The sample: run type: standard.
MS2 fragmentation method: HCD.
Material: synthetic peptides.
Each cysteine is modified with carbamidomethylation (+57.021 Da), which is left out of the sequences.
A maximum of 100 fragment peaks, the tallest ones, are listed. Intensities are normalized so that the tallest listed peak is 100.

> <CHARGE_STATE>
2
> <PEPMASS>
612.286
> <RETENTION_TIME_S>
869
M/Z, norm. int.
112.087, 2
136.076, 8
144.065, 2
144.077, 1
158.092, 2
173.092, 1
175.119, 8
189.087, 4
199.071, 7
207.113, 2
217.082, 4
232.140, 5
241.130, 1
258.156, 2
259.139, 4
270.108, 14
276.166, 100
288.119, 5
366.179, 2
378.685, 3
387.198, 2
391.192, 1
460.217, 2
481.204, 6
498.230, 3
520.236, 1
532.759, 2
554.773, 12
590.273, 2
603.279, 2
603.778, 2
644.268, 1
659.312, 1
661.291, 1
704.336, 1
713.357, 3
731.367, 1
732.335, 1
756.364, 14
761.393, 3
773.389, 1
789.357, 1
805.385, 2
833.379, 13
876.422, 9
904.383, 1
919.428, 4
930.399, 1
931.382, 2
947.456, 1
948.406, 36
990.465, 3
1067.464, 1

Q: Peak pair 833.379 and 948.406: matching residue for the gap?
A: The residue mass of aspartate (D) is 115.027, which matches the gap of 115.027.

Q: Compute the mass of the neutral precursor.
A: The neutral mass is 1222.557 Da, from (m/z − 1.00728) × 2.

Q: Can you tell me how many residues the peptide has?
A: 10 residues.

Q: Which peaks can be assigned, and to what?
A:
175.119 y1 +R
276.166 y2 +T
391.192 y3 +D
520.236 y4 +E
773.389 y6 +PR
387.198 y6++
554.773 y9++ +TAY
217.082 b2 +DT
288.119 b3 +A
704.336 b6 +YPR
833.379 b7 +E
948.406 b8 +D
158.092 y1-NH3
258.156 y2-H2O
259.139 y2-NH3
659.312 y5-NH3
756.364 y6-NH3
378.685 y6-NH3++
919.428 y7-NH3
460.217 y7-NH3++
990.465 y8-NH3
199.071 b2-H2O
270.108 b3-H2O
930.399 b8-H2O
931.382 b8-NH3
189.087 a2
805.385 a7
603.279 precursor-H2O++
603.778 precursor-NH3++
173.092 int(TA)
498.230 int(PRED)
112.087 imm. R-NH3
136.076 imm. Y

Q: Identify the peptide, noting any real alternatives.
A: DTAYPREDTR - 99%

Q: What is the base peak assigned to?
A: What appears at m/z 276.166 is y2, namely the last 2 residues (TR), charge 1+.

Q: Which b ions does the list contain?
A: b2, b3, b6, b7 and b8.

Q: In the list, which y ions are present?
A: y1, y2, y3, y4, y6 and y9.

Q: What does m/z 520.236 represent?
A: Ion y4 is the peak at m/z 520.236: the last 4 residues (EDTR), charge 1+.